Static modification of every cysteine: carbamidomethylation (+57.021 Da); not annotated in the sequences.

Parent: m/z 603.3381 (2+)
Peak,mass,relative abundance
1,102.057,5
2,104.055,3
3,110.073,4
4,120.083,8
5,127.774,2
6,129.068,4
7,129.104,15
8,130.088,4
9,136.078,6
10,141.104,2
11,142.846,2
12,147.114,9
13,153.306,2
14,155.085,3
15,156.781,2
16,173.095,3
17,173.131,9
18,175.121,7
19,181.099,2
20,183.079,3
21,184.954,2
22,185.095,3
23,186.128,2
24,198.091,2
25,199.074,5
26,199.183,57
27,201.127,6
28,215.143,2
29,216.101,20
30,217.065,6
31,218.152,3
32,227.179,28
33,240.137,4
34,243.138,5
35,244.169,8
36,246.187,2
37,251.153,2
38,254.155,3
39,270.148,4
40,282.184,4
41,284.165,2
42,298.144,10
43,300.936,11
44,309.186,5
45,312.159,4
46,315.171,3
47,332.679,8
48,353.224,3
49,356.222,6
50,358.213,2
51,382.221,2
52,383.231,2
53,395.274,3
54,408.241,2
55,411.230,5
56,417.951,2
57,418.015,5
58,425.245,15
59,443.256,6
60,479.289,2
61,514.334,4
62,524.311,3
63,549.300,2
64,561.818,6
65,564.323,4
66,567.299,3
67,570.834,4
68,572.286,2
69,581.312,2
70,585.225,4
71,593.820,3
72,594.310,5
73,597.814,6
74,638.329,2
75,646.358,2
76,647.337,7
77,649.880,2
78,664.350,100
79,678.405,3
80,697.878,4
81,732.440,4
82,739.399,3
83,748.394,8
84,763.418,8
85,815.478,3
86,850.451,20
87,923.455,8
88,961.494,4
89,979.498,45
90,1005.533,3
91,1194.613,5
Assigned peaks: 175.12 (y1); 567.30 (y5); 664.35 (y6); 332.68 (y6 2+); 763.42 (y7); 850.45 (y8); 979.50 (y9); 227.18 (b2); 356.22 (b3); 443.26 (b4); 961.49 (y9-H2O); 425.25 (b4-H2O); 524.31 (b5-H2O); 199.18 (a2); 215.14 (internal-IE-CO); 243.14 (internal-IE); 284.17 (internal-SVP); 102.06 (imm(E)); 120.08 (imm(F))
Hits:
- LIESVPFSSAR, 0.99
PTMs: none; Formula: C54H88N14O17; Theoretical neutral mass: 1204.6452 Da; Precursor mass error: +13.6 ppm; Matched intensity: 52%; Protein match: Magnesium-transporting ATPase (CKN69_02110, A0A7Z8G6L8); Residues: 347-357; Protein's organism: Carnobacterium divergens

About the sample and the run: Experimental condition: material: bacterial cells; medium: meat simulation medium; time: exponential growth phase. Peptides were produced with trypsin as the protease. The instrument was Q Exactive HF-X, and the fragmentation method was HCD.